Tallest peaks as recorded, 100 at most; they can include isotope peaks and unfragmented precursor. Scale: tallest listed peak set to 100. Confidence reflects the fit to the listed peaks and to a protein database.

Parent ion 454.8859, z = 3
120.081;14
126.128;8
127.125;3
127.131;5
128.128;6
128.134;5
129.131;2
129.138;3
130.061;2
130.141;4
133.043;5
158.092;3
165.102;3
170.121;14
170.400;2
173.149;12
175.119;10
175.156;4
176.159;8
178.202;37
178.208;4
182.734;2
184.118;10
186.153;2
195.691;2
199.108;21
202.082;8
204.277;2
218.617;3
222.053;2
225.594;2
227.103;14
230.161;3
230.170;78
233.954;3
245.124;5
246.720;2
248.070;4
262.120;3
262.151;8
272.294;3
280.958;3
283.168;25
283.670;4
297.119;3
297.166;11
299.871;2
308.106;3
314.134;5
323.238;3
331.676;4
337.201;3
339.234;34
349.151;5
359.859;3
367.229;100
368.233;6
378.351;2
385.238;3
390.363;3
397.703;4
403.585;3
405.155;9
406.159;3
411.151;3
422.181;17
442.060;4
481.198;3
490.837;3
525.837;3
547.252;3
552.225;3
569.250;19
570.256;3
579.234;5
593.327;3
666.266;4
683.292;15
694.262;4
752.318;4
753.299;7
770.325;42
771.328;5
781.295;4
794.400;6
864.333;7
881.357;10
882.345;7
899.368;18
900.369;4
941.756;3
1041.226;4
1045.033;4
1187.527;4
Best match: [+229.1629]-HPESNFC[+57.0215]SR
P(correct): 99%
Elemental formula: C54[13C]4H88N17[15N]O18S
Calculated mass: 1361.6349 Da
Precursor error: +0.7 ppm
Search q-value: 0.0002
Organism: Mus musculus
Neutral mass: 1361.636 Da
Residues whose order the peaks leave open: none
Fragment matches: Imm-F at 120.08, reporter at 126.13, reporter at 127.13, reporter at 127.13, reporter at 128.13, reporter at 128.13, reporter at 129.13, reporter at 129.14, reporter at 130.14, Imm-C(cam) at 133.04, y1-NH3 at 158.09, y1 at 175.12, b1²⁺ at 184.12, int PE-CO at 199.11, int SN at 202.08, int PE at 227.10, cleaved tag at 230.17, y2-NH3 at 245.12, int C[+57.0215]S at 248.07, int NF at 262.12, y2 at 262.15, b3²⁺ at 297.17, int FC[+57.0215] at 308.11, int PES at 314.13, b4-H2O²⁺ at 331.68, a1 at 339.23, int SNF at 349.15, b1 at 367.23, b1 13C at 368.23, b5²⁺ at 397.70, y3-NH3 at 405.16, y3-NH3 13C at 406.16, y3 at 422.18, y4-NH3 at 552.23, y4 at 569.25, y4 13C at 570.26, b3 at 593.33, y5-NH3 at 666.27, y5 at 683.29, y6-H2O at 752.32, y6-NH3 at 753.30, y6 at 770.33, y6 13C at 771.33, b5 at 794.40, y7-H2O at 881.36, y7-NH3 at 882.35, y7 at 899.37, y7 13C at 900.37

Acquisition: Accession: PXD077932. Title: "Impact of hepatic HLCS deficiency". The sample originates from Mus musculus. Experimental condition: run type: fraction series; material: liver; genotype: Hlcs floxed; time: 24 h fasted; tmt mix: eGFP-injected control and iCre-injected Hlcs liver knockout; fraction: 12. Enzyme: trypsin. MS instrument: Orbitrap Fusion Lumos | fragmentation: HCD.